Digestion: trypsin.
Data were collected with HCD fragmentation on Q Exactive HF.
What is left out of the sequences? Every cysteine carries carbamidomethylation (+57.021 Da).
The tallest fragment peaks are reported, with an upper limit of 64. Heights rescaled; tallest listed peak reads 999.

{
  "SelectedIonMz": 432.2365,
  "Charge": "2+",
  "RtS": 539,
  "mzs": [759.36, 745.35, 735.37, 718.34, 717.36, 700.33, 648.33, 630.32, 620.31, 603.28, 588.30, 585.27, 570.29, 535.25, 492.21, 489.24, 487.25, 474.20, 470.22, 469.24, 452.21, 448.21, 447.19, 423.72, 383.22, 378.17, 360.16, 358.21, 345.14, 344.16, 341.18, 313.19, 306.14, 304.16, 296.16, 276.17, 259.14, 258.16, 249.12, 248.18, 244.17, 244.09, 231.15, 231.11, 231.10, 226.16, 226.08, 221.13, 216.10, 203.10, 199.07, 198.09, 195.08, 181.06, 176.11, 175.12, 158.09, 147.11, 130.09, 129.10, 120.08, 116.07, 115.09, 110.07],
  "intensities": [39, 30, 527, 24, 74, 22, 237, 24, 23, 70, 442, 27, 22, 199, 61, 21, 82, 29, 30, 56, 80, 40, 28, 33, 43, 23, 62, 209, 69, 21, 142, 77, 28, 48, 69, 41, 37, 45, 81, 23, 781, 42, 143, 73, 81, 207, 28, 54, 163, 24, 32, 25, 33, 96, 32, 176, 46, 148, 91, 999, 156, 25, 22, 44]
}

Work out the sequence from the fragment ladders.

The precursor, m/z 432.2365 with charge state 2+, has neutral mass 862.458 Da.

From a start of water plus a proton (19.018), the y ions read from the C-terminal end:
y1 147.11: +128.09 = K
y2 244.17: +97.06 = P
y3 358.21: +114.04 = N
y4 487.25: +129.04 = E
y5 588.30: +101.05 = T
y6 735.37: +147.07 = F
End of the y ladder to MH+: 128.10 = K

Start at 1.007 (a proton) and follow the b series from the N-terminus:
b2 276.17: +275.16 = perhaps F + K (order unknown)
b ion 620.31: +344.14 = an open gap
b ion 717.36: +97.05 = P
From the last b ion to the whole peptide (MH+ - H2O): 128.10 = K

The match is the peptide KFTENPK. Its calculated mass is 862.455 Da.

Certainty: 99%
Fragment annotation: y1-H2O at 129.10, y2 at 244.17, y6 at 735.37, y5 at 588.30, y3 at 358.21, y2-H2O at 226.16, internal-EN-CO at 216.10, imm. F at 120.08, y1 at 147.11, y3-NH3 at 341.18, y1-NH3 at 130.09, y4 at 487.25, internal-FT at 249.12, internal-TE at 231.10, b6 at 717.36, internal-FT-H2O at 231.11, b5-NH3 at 603.28, internal-TEN at 345.14, internal-FTE-H2O at 360.16, internal-FTEN at 492.21, y4-H2O at 469.24, internal-FT-CO at 221.13, b2-H2O at 258.16, internal-EN at 244.09, b2 at 276.17, b2-NH3 at 259.14, prec-NH3²⁺ at 423.72, y4-NH3 at 470.22, internal-EN-H2O at 226.08, internal-TE-CO at 203.10, y6-NH3 at 718.34, a2 at 248.18, internal-FTE at 378.17, b5 at 620.31, y5-H2O at 570.29, b6-NH3 at 700.33, b4-NH3 at 489.24